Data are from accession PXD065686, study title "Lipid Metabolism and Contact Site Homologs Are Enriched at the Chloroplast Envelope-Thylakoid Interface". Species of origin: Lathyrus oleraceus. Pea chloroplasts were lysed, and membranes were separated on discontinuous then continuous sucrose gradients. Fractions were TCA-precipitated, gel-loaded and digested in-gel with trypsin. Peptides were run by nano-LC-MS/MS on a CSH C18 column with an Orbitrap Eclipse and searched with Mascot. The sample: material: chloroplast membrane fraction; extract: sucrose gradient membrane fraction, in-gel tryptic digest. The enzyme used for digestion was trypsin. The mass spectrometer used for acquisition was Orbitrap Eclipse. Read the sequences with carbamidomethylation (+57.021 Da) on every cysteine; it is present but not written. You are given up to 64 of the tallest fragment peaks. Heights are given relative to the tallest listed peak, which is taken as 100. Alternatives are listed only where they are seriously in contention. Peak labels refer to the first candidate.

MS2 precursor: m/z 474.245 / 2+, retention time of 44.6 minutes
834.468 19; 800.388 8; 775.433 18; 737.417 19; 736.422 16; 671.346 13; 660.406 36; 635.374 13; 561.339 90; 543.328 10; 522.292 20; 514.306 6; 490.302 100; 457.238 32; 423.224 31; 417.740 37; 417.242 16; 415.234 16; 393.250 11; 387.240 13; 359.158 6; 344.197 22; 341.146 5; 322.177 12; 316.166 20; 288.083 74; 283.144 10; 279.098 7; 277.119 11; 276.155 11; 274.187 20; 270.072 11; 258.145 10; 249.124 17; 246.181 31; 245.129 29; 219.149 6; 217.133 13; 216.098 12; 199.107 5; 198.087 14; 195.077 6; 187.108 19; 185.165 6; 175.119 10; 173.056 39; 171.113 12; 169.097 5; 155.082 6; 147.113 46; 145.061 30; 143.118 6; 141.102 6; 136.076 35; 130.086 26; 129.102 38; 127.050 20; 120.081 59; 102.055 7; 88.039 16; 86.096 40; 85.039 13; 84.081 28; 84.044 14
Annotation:
- 147.113: y1
- 246.181: y2
- 393.250: y3
- 490.302: y4
- 561.339: y5
- 660.406: y6
- 775.433: y7
- 173.056: b2
- 288.083: b3
- 129.102: y1-H2O
- 130.086: y1-NH3
- 270.072: b3-H2O
- 88.039: a1
- 145.061: a2
- 141.102: internal AP-CO
- 143.118: internal VA-CO
- 169.097: internal AP
- 171.113: internal VA
- 217.133: internal PF-CO
- 245.129: internal PF
- 316.166: internal APF
- 344.197: internal PFV
- 415.234: internal VAPF
- 84.081: K-NH3 immonium
- 120.081: F immonium
Ranked matches:
- DGDVAPFVK, probability 99%
PTMs: none
Calculated monoisotopic mass: 946.4760 Da
Bonds covered: 7 of 8
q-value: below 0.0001
Precursor neutral mass: 946.475 Da
Residues the ladder does not order: D1-G2
Likely also present: NPTLVFEK, 2+, precursor 474.26. Ions: y2 276.155, y3 423.224, y4 522.292, y5 635.374, y6 736.422